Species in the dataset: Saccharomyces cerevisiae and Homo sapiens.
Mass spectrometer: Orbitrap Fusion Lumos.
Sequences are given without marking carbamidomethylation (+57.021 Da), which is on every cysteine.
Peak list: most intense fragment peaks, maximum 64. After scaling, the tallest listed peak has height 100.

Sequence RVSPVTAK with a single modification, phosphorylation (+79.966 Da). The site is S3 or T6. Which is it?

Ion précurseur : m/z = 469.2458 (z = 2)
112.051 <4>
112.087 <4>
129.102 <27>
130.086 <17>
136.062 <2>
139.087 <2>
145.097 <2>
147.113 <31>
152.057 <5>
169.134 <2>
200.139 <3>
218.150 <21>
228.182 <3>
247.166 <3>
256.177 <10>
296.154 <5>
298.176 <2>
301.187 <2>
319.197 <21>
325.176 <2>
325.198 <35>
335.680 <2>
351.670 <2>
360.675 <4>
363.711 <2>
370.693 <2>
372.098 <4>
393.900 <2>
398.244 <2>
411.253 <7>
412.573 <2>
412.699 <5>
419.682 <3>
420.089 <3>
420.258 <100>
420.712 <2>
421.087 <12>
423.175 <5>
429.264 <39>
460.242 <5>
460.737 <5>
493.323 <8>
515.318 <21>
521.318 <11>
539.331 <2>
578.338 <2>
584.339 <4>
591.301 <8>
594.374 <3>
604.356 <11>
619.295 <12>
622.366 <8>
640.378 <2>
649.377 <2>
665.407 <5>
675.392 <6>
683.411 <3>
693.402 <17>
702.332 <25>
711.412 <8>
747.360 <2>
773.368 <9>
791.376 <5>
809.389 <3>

Position of the modification: S3. Written out: RVS[Phospho]PVTAK. The fragment evidence, y3 at 319.197, y5 at 515.318 and b5 at 619.295, agrees with S3 but not with T6.

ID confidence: very strong
Labelled peaks: 147.113 is y1; 218.150 is y2; 319.197 is y3; 515.318 is y5; 256.177 is b2; 423.175 is b3; 619.295 is b5; 360.675 is b6++; 791.376 is b7; 129.102 is y1-H2O; 130.086 is y1-NH3; 200.139 is y2-H2O; 301.187 is y3-H2O; 584.339 is y6-H3PO4; 683.411 is y7-H3PO4; 325.198 is b3-H3PO4; 521.318 is b5-H3PO4; 622.366 is b6-H3PO4; 702.332 is b6-H2O; 351.670 is b6-H2O++; 693.402 is b7-H3PO4; 773.368 is b7-H2O; 228.182 is a2; 591.301 is a5; 420.258 is p-H3PO4++; 460.242 is p-H2O++; 460.737 is p-NH3++; 298.176 is PVT internal; 112.087 is imm(R-NH3)